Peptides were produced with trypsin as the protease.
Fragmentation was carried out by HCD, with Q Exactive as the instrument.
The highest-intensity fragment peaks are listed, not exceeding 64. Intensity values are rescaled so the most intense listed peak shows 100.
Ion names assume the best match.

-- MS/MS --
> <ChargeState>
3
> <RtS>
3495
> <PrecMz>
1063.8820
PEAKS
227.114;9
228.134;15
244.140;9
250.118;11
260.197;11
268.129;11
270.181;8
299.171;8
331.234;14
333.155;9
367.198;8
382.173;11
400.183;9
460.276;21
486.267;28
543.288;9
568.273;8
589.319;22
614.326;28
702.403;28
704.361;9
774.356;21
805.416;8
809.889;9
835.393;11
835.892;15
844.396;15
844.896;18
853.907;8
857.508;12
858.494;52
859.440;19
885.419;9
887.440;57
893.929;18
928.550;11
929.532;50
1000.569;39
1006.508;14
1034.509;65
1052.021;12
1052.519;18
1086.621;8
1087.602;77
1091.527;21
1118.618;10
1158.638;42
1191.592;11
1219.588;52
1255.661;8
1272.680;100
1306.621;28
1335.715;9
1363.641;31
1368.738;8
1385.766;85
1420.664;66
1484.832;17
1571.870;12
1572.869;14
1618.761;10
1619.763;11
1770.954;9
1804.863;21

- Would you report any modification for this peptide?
  Yes, it is modified: carbamidomethylation on C7 and deamidation on Q28.

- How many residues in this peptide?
  Number of residues: 32.

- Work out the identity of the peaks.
  260.197 (y2), 331.234 (y3), 460.276 (y4), 589.319 (y5), 702.403 (y6), 858.494 (y8), 929.532 (y9), 1000.569 (y10), 1087.602 (y11), 1158.638 (y12), 1272.680 (y13), 1385.766 (y14), 1484.832 (y15), 1571.870 (y16), 244.140 (b2), 486.267 (b4), 543.288 (b5), 614.326 (b6), 774.356 (b7), 887.440 (b8), 1034.509 (b9), 1091.527 (b10), 1219.588 (b11), 1306.621 (b12), 1363.641 (b13), 1420.664 (b14), 1618.761 (b16), 809.889 (b16(2+)), 1804.863 (b18), 1052.021 (b21(2+)), 1255.661 (y13-17), 1368.738 (y14-17), 227.114 (b2-17), 844.396 (b17-18(2+)), 844.896 (b17-17(2+)), 893.929 (b18-18(2+)), 859.440 (a8), 1006.508 (a9), 1191.592 (a11), 228.134 (internal IN), 270.181 (internal GVI), 299.171 (internal INA), 333.155 (internal FGQ), 1052.519 (b21(2+) 13C), 1572.869 (y16 13C), 1619.763 (b16 13C)

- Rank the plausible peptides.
  SRLEGAC(cam)IFGQSGGPTSVINASAAGVIQ(deam)EALK
Confidence: near certain, 99%

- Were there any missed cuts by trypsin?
  1, on the C-terminal side of R2.

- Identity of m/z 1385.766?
  The ion observed at m/z 1385.766 is y14. It represents the last 14 residues (INASAAGVIQEALK), charge 1+.

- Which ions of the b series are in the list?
  b2, b4, b5, b6, b7, b8, b9, b10, b11, b12, b13, b14, b16, b18 and b21.